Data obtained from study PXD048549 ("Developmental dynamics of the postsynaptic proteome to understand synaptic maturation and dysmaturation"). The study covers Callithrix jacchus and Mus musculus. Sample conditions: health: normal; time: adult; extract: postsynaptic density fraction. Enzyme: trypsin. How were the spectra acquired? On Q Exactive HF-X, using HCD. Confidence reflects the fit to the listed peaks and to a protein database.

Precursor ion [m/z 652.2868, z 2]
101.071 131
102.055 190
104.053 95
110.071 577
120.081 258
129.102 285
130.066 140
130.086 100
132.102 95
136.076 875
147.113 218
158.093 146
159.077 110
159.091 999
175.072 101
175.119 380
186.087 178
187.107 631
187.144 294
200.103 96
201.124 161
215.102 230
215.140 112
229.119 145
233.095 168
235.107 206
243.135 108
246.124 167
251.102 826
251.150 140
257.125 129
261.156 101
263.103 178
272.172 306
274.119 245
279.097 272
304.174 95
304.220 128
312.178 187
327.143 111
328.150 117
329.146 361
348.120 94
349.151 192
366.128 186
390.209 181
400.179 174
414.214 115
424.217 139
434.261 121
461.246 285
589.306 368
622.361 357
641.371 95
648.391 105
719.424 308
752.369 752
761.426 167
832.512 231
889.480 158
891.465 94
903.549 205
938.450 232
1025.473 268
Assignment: DYSWYQAGSAR, near certain, 99%
Chemical formula: C58H78N16O19; Error: -3.0 ppm; Explained intensity: 40%; Bond coverage: 7 of 10; Cleavage: one end was not made by the enzyme
Fragment ions:
- imm. Q, 101.071
- imm. Y, 136.076
- y1-NH3+, 158.093
- imm. W, 159.091
- y1+, 175.119
- a2+, 251.102
- int(QAG), 257.125
- b2+, 279.097
- b3-H2O+, 348.120
- b3+, 366.128
- y4+, 390.209
- y5+, 461.246
- y6+, 589.306
- y7+, 752.369
- y8+, 938.450
- y9+, 1025.473